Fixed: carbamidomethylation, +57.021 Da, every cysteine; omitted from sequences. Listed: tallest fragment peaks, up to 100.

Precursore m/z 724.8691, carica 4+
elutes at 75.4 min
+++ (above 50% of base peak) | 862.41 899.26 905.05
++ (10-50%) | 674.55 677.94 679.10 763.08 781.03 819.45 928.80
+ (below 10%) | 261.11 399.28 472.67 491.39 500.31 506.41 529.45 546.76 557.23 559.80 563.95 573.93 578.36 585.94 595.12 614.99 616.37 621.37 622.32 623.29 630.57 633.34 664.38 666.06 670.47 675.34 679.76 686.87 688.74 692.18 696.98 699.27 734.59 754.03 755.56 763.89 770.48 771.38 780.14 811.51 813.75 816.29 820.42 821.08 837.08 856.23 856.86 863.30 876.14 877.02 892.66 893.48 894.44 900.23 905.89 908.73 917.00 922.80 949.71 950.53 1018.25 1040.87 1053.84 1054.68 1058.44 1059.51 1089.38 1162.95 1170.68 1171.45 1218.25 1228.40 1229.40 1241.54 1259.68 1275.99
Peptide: LAQEDYAAHFLLGLIDDLQHCLVNK (0.99)
Mods: only the fixed ones | Formula: C130H202N34O39S | Error: -4.0 ppm | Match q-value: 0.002 | Neutral mass: 2895.447 Da
What each peak is:
- 563.95: y9²⁺
- 573.93: b10²⁺
- 616.37: y5-NH3
- 677.94: y11²⁺ or b12-H2O²⁺
- 679.10: y17³⁺
- 686.87: b12²⁺
- 734.59: y12²⁺
- 763.08: y13²⁺ or b14-H2O²⁺
- 770.48: y6
- 771.38: y6 M+1
- 781.03: y20³⁺
- 819.45: y14²⁺ or y21³⁺
- 856.23: y22-H2O³⁺
- 862.41: b8
- 863.30: b8 M+1
- 876.14: y15²⁺
- 905.05: y23³⁺
- 928.80: y24³⁺
- 949.71: y16²⁺
- 1018.25: y17²⁺
- 1053.84: y18²⁺
- 1089.38: y19²⁺
- 1228.40: y21²⁺

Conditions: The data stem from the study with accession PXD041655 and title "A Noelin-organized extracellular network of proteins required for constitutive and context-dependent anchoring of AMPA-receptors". The study covers Mus musculus and Rattus norvegicus. Sample conditions: method: Orbitrap Elite, nanoLC-MS/MS, CID top-10, positive; genotype: wild type; treatment: affinity purification with anti-GluA1-4 antibody mix. Protease for the digest: trypsin. Fragmented by CID. Fragment tolerance: 0.5 m/z.